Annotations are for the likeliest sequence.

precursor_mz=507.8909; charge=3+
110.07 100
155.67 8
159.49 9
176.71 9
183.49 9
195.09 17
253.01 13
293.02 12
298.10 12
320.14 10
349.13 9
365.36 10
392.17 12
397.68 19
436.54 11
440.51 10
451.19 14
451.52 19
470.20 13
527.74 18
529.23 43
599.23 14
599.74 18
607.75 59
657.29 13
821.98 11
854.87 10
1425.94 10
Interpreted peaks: y3+ = 392.17; y4+ = 529.23; y5+ = 657.29; y6++ = 397.68; y8++ = 527.74; y9++ = 607.75; y10+++ = 451.19; y11+++ = 470.20; y9-NH3++ = 599.23; GH internal = 195.09; HC(+57.02) internal = 298.10; immonium H = 110.07; y10+++ isotope = 451.52; y9-NH3++ isotope = 599.74
Ranked matches: {"LGHC(+57.02)PYHQHGC(+57.02)R": "99%"}
Mods: carbamidomethylation on C4 and carbamidomethylation on C11; Chemical formula: C63H92N24O17S2; Calculated mass: 1520.6514 Da; Mass error: -0.3 ppm; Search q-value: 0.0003; Precursor neutral mass: 1520.651 Da

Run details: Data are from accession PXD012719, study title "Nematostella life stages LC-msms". The sample material stems from Nematostella vectensis. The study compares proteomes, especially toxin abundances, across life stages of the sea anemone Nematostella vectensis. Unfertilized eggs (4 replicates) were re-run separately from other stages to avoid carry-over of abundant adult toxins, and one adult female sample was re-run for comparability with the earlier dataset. The proteins underwent trypsin digestion. MS2 spectra: HCD, acquired on Q Exactive.